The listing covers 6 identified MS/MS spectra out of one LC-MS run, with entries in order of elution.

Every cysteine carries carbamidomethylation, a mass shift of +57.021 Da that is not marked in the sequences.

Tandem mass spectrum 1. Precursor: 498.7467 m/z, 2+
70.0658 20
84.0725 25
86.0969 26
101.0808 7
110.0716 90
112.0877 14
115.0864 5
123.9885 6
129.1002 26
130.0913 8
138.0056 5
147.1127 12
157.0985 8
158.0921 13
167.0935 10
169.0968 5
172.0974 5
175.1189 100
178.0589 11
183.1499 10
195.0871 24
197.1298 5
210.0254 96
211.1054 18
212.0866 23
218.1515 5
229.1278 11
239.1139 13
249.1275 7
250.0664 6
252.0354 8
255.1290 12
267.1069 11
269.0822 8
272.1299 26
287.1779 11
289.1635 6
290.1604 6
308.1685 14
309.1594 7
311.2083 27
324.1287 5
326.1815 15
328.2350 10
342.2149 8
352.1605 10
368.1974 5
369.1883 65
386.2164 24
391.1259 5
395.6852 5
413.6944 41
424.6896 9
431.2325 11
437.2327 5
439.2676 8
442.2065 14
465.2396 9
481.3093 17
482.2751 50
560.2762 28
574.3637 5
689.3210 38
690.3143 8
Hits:
1. LGHEEQQR (99%)
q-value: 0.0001
Order not shown by the fragments: none
Assigned peaks: {"y1": 175.1189, "y3": 431.2325, "y4": 560.2762, "y5": 689.3210, "y6(2+)": 413.6944, "y7(2+)": 442.2065, "b3": 308.1685, "y1-17": 158.0921, "y4-17(2+)": 272.1299, "b3-18": 290.1604, "internal-GHE": 324.1287, "imm L/I": 86.0969, "imm H": 110.0716, "imm R-17": 112.0877}

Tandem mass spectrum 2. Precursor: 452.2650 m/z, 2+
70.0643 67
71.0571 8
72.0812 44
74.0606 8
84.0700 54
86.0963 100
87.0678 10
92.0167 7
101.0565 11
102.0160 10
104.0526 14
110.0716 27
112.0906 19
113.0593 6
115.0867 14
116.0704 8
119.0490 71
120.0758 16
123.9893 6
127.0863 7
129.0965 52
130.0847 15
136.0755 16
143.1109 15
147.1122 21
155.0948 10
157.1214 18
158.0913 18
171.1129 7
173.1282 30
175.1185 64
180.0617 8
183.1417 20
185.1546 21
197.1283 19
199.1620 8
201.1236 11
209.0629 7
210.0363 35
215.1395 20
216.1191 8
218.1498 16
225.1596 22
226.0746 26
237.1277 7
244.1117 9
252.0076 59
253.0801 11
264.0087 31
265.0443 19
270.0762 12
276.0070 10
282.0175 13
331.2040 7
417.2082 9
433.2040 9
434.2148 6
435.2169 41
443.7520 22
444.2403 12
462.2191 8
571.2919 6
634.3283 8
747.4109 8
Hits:
1. RILSQMR (95%)
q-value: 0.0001
Order not shown by the fragments: L3-S4, Q5-M6
Assigned peaks: {"y1": 175.1185, "y3": 434.2148, "y5": 634.3283, "y6": 747.4109, "y1-17": 158.0913, "precursor-17(2+)": 443.7520, "imm L/I": 86.0963, "imm M": 104.0526}

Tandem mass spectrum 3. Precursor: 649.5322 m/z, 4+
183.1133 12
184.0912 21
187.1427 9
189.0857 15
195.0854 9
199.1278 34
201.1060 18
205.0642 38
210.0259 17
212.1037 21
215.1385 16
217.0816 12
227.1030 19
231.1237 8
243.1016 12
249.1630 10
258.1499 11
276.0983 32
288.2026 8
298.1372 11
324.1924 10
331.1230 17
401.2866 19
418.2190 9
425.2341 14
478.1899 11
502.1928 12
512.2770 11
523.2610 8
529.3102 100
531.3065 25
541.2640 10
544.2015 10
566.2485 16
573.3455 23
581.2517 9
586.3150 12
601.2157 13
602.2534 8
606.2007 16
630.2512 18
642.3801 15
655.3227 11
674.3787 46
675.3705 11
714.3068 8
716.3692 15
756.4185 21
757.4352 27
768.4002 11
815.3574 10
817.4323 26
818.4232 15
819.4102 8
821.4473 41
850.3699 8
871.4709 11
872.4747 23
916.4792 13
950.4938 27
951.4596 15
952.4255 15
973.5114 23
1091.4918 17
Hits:
1. M(+15.99)GAPEAGM(+15.99)AEYLFDKHTLGHGDES (90%)
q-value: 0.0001
Order not shown by the fragments: M1-G2, P4-E5, A6-G7, M8-K15, H20-S24
Assigned peaks: {"y5": 544.2015, "y6": 601.2157, "y7": 714.3068, "y8": 815.3574, "y9": 952.4255, "b2": 205.0642, "b3": 276.0983, "b5": 502.1928, "b7": 630.2512, "y2-18": 217.0816, "b3-64": 212.1037}

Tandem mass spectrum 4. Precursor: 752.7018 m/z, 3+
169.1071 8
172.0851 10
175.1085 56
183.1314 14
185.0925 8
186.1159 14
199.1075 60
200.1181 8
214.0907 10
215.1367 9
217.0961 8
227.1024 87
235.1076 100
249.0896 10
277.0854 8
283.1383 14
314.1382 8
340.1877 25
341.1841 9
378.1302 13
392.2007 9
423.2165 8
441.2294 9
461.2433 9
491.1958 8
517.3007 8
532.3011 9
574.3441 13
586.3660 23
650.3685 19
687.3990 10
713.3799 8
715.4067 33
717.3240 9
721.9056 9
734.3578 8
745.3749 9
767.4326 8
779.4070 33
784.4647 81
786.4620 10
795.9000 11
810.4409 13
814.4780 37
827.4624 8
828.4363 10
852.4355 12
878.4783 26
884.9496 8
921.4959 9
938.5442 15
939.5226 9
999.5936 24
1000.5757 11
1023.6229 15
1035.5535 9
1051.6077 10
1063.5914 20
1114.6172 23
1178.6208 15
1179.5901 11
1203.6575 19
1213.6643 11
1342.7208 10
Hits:
1. DFPELTM(+15.99)EVDGKVESIM(+15.99)KR (90%)
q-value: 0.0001
Order not shown by the fragments: D1-V9, G11-K12, S15-R19
Assigned peaks: {"y5": 650.3685, "y6": 779.4070, "y7": 878.4783, "y9": 1063.5914, "y9(2+)": 532.3011, "y10": 1178.6208, "y5-64": 586.3660, "y6-64": 715.4067, "y7-64": 814.4780, "y9-64": 999.5936, "y10-64": 1114.6172, "a2": 235.1076}

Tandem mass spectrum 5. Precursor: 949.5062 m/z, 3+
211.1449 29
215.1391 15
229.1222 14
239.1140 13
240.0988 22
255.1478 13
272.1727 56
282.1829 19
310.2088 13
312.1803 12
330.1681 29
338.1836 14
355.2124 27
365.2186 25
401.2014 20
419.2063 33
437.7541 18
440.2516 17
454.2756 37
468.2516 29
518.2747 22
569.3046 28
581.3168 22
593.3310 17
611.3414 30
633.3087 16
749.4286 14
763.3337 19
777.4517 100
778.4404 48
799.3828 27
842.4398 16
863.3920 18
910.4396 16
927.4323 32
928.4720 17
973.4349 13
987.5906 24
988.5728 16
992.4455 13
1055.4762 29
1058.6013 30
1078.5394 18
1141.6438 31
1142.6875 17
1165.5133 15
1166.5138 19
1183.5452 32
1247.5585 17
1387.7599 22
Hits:
1. IPVPSSPVPIATIDLVQQQTEDVM(+15.99)PR (90%)
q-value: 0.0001
Order not shown by the fragments: I1-P2, P4-V8, P9-I10, A11-D14, L15-V16, T20-E21, P25-R26
Assigned peaks: {"y2": 272.1727, "y3": 419.2063, "y4": 518.2747, "y5": 633.3087, "y7": 863.3920, "y10": 1247.5585, "b2": 211.1449, "b3": 310.2088, "b8": 777.4517, "b10": 987.5906, "b14": 1387.7599, "y2-17": 255.1478, "y4-64": 454.2756, "y5-64": 569.3046, "y8-18": 973.4349, "b12-18": 1141.6438, "internal-PIA": 282.1829, "internal-TID": 330.1681, "internal-ATID": 401.2014, "internal-PIATID": 611.3414}

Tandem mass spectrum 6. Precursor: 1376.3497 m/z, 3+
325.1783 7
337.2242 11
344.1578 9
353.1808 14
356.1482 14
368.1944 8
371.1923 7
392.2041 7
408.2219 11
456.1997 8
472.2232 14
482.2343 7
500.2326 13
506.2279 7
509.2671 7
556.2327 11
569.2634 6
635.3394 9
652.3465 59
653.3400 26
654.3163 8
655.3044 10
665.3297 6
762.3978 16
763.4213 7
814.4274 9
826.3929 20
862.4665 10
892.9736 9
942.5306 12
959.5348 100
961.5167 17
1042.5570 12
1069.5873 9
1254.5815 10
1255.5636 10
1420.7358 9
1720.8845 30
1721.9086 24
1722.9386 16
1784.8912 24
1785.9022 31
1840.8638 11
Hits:
1. SQQQKPEEEAVSSSQSPTATEIPGPLGSGLM(+15.99)PPLPFFNK (90%)
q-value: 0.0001
Order not shown by the fragments: S1-Q3, K5-E7, E8-V11, S12-I22, P23-L26, G27-M31, P33-L34, P35-F36, F37-K39
Assigned peaks: {"y3": 408.2219, "y5": 652.3465, "y7": 862.4665, "y8": 959.5348, "y13": 1420.7358, "y17(2+)": 892.9736, "b3": 344.1578, "b4": 472.2232, "b7": 826.3929, "b11": 1254.5815, "b10-18(2+)": 569.2634, "internal-PEE": 356.1482, "internal-PTAT": 371.1923, "internal-PTATE": 500.2326}

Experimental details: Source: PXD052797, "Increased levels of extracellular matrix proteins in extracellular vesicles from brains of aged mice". The sample was sourced from Mus musculus. Protein digestion was performed with trypsin. The instrument was Q Exactive HF.